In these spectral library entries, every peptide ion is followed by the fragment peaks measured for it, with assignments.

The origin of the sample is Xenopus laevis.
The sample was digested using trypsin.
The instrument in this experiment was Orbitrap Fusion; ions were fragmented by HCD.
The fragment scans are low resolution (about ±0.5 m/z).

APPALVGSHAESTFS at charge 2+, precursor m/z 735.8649
    (120.20, 24) imm F
    (129.06, 52)
    (130.16, 30)
    (141.09, 100) a2
    (147.06, 30)
    (169.07, 62) b2
    (202.07, 54)
    (244.18, 28)
    (249.12, 23)
    (253.11, 21) y2
    (266.08, 33) b3
    (284.15, 26)
    (309.24, 22) a4
    (316.14, 46)
    (337.25, 26) b4
    (353.12, 16)
    (363.09, 19)
    (386.14, 16)
    (415.79, 16) b9 2+
    (429.20, 25)
    (437.17, 17)
    (450.36, 27) b5
    (480.23, 27)
    (494.02, 19)
    (514.36, 24)
    (517.36, 24)
    (549.37, 22) b6
    (556.33, 41)
    (557.33, 24)
    (565.49, 40)
    (600.56, 18)
    (635.73, 15)
    (646.35, 34)
    (668.44, 23)
    (672.30, 17)
    (698.53, 16)
    (700.46, 21) y14 2+
    (718.32, 47)
    (783.39, 45)
    (833.37, 43)
    (834.40, 16)
    (862.41, 24)
    (864.94, 17)
    (896.43, 29)
    (897.42, 21)
    (922.52, 21) y9
    (931.54, 13)
    (949.45, 13)
    (1022.50, 15)
    (1030.41, 12) b11
    (1043.58, 60)
    (1044.54, 36)
    (1050.58, 13)
    (1053.58, 15)
    (1114.58, 22)
    (1115.70, 12)
    (1156.59, 13)
    (1180.61, 11)
    (1197.51, 14)
    (1200.50, 14) b13-H2O
    (1208.57, 14)
    (1302.55, 74) y13
    (1303.62, 47) y13 isotope
    (1304.61, 27)
Assignment confidence: firm, 99%

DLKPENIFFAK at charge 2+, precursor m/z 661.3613
    (129.10, 100) y1-H2O
    (130.14, 15)
    (136.05, 12)
    (147.05, 10) y1
    (169.13, 8)
    (175.12, 8)
    (201.11, 15) a2 or y2-NH3
    (217.11, 5)
    (218.14, 9) y2
    (219.17, 8)
    (227.09, 4)
    (244.16, 5)
    (330.25, 3)
    (339.17, 3) b3-H2O
    (341.16, 7)
    (357.16, 4) b3
    (365.20, 7) y3
    (385.19, 3)
    (402.25, 5)
    (426.28, 3) a4
    (430.15, 4)
    (454.24, 7) b4
    (460.20, 3)
    (483.44, 8)
    (512.27, 7) y4
    (513.29, 4)
    (515.30, 8)
    (547.43, 14) y9 2+
    (573.12, 6)
    (581.39, 4)
    (601.20, 5)
    (614.39, 4)
    (633.90, 4)
    (713.37, 4)
    (739.45, 5) y6
    (743.61, 5)
    (748.42, 4)
    (749.34, 3)
    (789.48, 4)
    (819.28, 4)
    (820.20, 6)
    (821.16, 4)
    (838.27, 4)
    (848.03, 4)
    (868.41, 4) y7
    (956.25, 4)
    (957.40, 4) b8
    (958.53, 3) b8 isotope
    (965.47, 51) y8
    (966.48, 40) y8 isotope
    (967.43, 4)
    (1021.70, 3)
    (1036.22, 3)
    (1054.60, 3)
    (1076.52, 3)
    (1093.62, 4) y9
    (1094.54, 3)
    (1101.08, 2)
    (1104.59, 2) b9
    (1112.78, 2)
    (1128.25, 2)
    (1133.21, 2)
    (1154.13, 2)
    (1240.67, 1)
Assignment confidence: firm, 99%